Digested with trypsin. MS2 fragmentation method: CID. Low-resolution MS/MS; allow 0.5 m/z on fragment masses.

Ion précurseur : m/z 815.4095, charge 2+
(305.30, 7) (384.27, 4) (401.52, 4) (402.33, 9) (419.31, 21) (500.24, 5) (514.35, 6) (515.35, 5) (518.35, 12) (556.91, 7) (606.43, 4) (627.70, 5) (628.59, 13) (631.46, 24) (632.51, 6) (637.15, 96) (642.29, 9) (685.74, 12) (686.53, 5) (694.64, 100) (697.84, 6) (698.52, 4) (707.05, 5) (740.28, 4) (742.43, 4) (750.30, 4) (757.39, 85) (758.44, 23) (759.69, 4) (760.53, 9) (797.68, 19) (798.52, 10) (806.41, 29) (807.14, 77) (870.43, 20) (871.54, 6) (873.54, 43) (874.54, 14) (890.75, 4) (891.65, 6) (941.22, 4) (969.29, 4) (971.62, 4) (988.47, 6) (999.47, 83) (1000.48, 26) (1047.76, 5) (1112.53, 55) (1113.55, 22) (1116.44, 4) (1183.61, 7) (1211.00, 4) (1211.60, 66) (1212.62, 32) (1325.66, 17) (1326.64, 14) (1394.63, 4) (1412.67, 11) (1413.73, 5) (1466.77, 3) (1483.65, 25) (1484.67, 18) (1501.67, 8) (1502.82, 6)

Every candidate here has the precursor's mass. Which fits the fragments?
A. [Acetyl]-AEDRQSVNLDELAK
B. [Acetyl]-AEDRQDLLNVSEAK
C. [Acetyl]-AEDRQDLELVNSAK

Answer: C ([Acetyl]-AEDRQDLELVNSAK). Matching b and y ions: 12 for A, 15 for B and 25 for C.

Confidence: almost certain, 99%
Marked peaks:
y3 305.30
y4 419.31
b4 514.35
y5 518.35
y6 631.46
y6 isotope 632.51
y11++ 637.15
b5 642.29
y12++ 694.64
b6-NH3 740.28
y7-H2O 742.43
b6 757.39
b6 isotope 758.44
y7 760.53
parent-H2O++ 806.41
b7 870.43
b7 isotope 871.54
y8 873.54
y8 isotope 874.54
y9 988.47
b8 999.47
b8 isotope 1000.48
b9 1112.53
b9 isotope 1113.55
a10 1183.61
b10 1211.60
b10 isotope 1212.62
b11 1325.66
b11 isotope 1326.64
b12-H2O 1394.63
b12 1412.67
b12 isotope 1413.73
b13-NH3 1466.77
b13 1483.65
b13 isotope 1484.67